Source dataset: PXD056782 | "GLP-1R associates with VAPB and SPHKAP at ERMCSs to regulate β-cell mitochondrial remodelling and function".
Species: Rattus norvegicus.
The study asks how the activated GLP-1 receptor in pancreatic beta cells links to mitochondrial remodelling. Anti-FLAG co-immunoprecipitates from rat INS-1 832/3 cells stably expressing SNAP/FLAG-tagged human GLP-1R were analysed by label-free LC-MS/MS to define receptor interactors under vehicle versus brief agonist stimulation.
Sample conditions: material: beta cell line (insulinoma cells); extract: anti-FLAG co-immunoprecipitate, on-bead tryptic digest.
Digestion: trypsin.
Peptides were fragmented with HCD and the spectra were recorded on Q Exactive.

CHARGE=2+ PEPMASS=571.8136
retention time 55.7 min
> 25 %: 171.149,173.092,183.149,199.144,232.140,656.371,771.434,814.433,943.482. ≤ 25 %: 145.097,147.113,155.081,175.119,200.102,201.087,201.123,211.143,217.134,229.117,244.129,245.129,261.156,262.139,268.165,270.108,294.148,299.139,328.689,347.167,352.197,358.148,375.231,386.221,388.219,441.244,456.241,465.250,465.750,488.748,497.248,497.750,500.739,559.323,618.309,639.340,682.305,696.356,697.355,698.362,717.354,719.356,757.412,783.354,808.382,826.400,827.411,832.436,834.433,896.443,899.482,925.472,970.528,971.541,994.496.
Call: VVEGTPLVDGR isolated at M+1 [0.90]
PTMs: none
Formula: C49H84N14O17
Theoretical neutral mass: 1140.6139 Da
Cleavages seen: 8 of 10
Neutral mass: 1141.613 Da (M+1 peak)
Order not fixed by the main ion series: L7-V8
Annotated peaks: 175.119 is y1 +R; 232.140 is y2 +G; 347.167 is y3 +D; 559.323 is y5 +LV; 656.371 is y6 +P; 328.689 is y6(2+); 757.412 is y7 +T; 814.433 is y8 +G; 943.482 is y9 +E; 199.144 is b2 +VV; 639.340 is y6-NH3; 925.472 is y9-H2O; 171.149 is a2
Probably co-isolated: TAAQPALDISR (2+), giving 173.092 is b2; 244.129 is b3; 375.231 is y3; 771.434 is y7; 970.528 is y9